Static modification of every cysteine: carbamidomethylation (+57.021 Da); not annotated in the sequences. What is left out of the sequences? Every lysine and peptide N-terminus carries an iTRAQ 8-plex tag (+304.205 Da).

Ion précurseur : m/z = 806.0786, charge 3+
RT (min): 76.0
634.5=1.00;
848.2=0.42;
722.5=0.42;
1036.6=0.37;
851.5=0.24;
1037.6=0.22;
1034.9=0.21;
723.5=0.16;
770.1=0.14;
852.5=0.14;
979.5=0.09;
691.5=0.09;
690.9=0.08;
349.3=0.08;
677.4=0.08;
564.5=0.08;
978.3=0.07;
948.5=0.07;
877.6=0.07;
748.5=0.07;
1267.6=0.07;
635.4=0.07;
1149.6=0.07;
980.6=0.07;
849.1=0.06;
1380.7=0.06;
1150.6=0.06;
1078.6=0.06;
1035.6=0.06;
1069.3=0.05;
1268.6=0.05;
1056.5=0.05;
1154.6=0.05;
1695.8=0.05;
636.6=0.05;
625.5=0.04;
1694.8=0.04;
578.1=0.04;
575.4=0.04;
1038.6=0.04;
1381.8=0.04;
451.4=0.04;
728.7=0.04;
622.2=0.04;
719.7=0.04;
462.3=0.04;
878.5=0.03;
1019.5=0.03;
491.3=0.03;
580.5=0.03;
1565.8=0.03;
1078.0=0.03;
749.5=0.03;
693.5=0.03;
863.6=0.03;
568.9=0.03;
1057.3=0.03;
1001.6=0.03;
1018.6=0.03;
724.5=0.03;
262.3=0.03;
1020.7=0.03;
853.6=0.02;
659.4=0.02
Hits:
#1 FQIMSDQIIGRIDDMSSR (very high)
Source protein: Heat shock factor-binding protein 1 (Hsbp1, Q8K3X8)
Peak identities:
y2+: 262.3
y3+: 349.3
y4-H2O+: 462.3
b2+: 580.5
b8++: 634.5
b9++: 690.9
b3+: 693.5
b10++: 719.7
y8+: 979.5
y8+ 13C: 980.6
y9-NH3+: 1019.5
y9-NH3+ 13C: 1020.7
b15++: 1034.9
y9+: 1036.6
y9+ 13C: 1037.6
y10+: 1149.6
y10+ 13C: 1150.6
b7+: 1154.6
b8+: 1267.6
b8+ 13C: 1268.6
b9+: 1380.7
b9+ 13C: 1381.8

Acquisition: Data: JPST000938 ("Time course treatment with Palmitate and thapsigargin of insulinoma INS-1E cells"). The biological source of the sample is Rattus rattus. Proteolysis was carried out with trypsin. The mass spectrometer used was LTQ Orbitrap Velos, with CID as the fragmentation method. Fragment masses are of low resolution, good to about 0.5 m/z.